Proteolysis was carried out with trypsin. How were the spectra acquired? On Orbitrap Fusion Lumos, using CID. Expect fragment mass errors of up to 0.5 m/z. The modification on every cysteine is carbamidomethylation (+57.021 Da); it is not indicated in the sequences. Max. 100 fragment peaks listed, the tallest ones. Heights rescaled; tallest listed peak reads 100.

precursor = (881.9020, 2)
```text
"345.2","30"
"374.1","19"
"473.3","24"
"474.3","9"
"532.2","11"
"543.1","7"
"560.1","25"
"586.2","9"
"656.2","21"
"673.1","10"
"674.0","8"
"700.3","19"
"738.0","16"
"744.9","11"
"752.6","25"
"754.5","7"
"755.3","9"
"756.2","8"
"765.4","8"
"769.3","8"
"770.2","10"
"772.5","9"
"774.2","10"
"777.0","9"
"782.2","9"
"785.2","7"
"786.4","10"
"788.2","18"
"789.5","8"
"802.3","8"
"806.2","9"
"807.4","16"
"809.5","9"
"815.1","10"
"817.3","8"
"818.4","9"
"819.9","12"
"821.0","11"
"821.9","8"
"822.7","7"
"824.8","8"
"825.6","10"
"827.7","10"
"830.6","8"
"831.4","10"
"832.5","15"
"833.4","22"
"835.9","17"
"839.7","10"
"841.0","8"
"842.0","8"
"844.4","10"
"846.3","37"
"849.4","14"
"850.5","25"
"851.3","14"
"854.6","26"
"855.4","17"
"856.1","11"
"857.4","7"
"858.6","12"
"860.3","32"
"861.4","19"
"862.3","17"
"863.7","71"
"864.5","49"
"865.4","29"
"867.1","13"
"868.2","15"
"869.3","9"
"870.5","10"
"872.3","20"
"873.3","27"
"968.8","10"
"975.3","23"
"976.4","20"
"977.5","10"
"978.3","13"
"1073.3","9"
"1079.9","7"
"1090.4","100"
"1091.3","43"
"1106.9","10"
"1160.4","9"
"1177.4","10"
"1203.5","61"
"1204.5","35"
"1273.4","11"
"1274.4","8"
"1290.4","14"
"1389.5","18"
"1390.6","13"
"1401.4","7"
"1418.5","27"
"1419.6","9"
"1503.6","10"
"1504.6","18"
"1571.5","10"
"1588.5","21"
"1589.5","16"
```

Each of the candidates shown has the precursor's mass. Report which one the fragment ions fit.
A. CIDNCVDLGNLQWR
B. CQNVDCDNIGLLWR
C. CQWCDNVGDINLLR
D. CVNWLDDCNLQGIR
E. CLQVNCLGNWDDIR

D; CVNWLDDCNLQGIR. b and y ions matched in the spectrum: 4 for A, 5 for B, 4 for C, 20 for D and 4 for E.

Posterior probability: 0.99
Labelled peaks:
345.2 y3
374.1 b3
473.3 y4
474.3 y4 iso1
532.2 a4
543.1 b4-NH3
560.1 b4
586.2 y5
656.2 b5-NH3
673.1 b5
700.3 y6
770.2 b6-H2O
788.2 b6
860.3 y7
861.4 y7 iso1
975.3 y8
1073.3 y9-NH3
1090.4 y9
1091.3 y9 iso1
1177.4 b9
1203.5 y10
1204.5 y10 iso1
1273.4 b10-NH3
1274.4 b10-NH3 iso1
1290.4 b10
1389.5 y11
1390.6 y11 iso1
1401.4 b11-NH3
1418.5 b11
1419.6 b11 iso1
1503.6 y12
1571.5 b13-NH3
1588.5 b13
1589.5 b13 iso1